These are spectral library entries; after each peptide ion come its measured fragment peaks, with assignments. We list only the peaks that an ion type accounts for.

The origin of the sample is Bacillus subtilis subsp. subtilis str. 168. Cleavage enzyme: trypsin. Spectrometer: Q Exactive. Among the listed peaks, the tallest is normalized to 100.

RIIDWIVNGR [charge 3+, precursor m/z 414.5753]
158.0922 , 15 <y1-NH3+>
159.0913 , 31 <imm(W)>
175.1194 , 23 <y1+>
229.1187 , 4 <int(ID)>
232.1408 , 10 <y2+>
329.1561 , 8 <y3-NH3+>
346.1830 , 32 <y3+>
428.2274 , 4 <y4-NH3+>
445.2509 , 100 <y4+>
498.3033 , 83 <b4+>
558.3317 , 14 <y5+>
684.3862 , 38 <b5+>
797.4639 , 4 <b6+>
Probability correct: 99%

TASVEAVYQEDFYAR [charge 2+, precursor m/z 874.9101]
159.1125 , 54 <int(SV-CO)>
173.0914 , 53 <b2+>
175.1191 , 72 <y1+>
187.1084 , 66 <int(SV)>
242.1127 , 68 <b3-H2O+>
260.1241 , 35 <b3+>
911.3912 , 31 <y7-NH3+>
928.4185 , 45 <y7+>
1074.4492 , 94 <y8-NH3+>
1091.4800 , 100 <y8+>
1261.5767 , 57 <y10+>
1390.6145 , 43 <y11+>
Probability correct: 99%

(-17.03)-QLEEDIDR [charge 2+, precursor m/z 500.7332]
101.0713 , 32 <imm(Q)>
102.0554 , 58 <imm(E)>
175.1192 , 64 <y1+>
197.1285 , 100 <a2+>
225.1227 , 37 <b2+>
290.1454 , 47 <y2+>
403.2286 , 40 <y3+>
518.2554 , 34 <y4+>
647.2985 , 35 <y5+>
Probability correct: 99%

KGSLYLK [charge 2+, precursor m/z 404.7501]
129.1027 , 87 <y1-H2O+>
130.0865 , 53 <y1-NH3+>
136.0758 , 100 <imm(Y)>
147.1130 , 67 <y1+>
169.0977 , 4 <b2-NH3+>
173.1292 , 4 <int(SL-CO)>
201.1244 , 4 <int(SL)>
240.1343 , 11 <int(GSL-H2O)>
249.1604 , 28 <int(LY-CO)>
256.1278 , 8 <b3-NH3+>
258.1465 , 14 <int(GSL)>
260.1966 , 22 <y2+>
277.1549 , 8 <int(LY)>
396.2354 , 14 <precursor-NH3++>
421.2066 , 7 <int(GSLY)>
423.2602 , 10 <y3+>
549.3027 , 11 <b5+>
662.3867 , 8 <b6+>
680.3989 , 48 <y6+>
Probability correct: 90%